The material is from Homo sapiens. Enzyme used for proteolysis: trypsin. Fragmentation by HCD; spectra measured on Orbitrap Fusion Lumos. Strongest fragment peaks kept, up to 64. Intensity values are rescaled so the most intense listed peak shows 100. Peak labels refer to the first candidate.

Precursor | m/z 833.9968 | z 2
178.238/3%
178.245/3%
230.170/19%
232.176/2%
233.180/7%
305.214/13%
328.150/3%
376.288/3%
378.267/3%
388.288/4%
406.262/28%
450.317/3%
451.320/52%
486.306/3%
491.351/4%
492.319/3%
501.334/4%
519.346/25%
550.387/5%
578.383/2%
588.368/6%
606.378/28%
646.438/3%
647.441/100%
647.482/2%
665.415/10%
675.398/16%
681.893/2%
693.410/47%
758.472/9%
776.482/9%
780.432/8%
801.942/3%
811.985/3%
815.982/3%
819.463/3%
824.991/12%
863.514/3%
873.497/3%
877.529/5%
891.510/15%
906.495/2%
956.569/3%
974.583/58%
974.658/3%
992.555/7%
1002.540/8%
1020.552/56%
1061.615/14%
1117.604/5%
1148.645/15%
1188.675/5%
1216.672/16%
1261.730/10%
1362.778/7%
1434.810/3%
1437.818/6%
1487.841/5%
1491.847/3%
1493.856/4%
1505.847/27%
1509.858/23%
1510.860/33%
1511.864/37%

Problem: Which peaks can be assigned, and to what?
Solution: y3 647.441, y6 974.583, b7 1020.552, y1 451.320, b4 693.410, b1 406.262, b3 606.378, b2 519.346, b9 1216.672, b4-H2O 675.398, y8 1148.645, b6 891.510, y7 1061.615, whole tag 305.214, parent-H2O^2 824.991, y9 1261.730, a4 665.415, y4 776.482, y4-H2O 758.472, b7-H2O 1002.540, a7 992.555, b3-H2O 588.368, b8 1117.604, y2 550.387, a9 1188.675, y5 877.529, a2 491.351, b2-H2O 501.334, y6-H2O 956.569, int PTE 328.150, a1 378.267, b6-H2O 873.497, a6 863.514, a3 578.383

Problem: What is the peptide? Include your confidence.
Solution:
#1 (+304.21)-TLSSPTEPVK(+304.21): 99%

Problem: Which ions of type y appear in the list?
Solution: y1, y2, y3, y4, y5, y6, y7, y8 and y9.

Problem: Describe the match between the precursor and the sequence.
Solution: The m/z should be 833.9972 in theory, so the error is -0.5 ppm.

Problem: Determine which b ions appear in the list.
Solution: b1, b2, b3, b4, b6, b7, b8 and b9.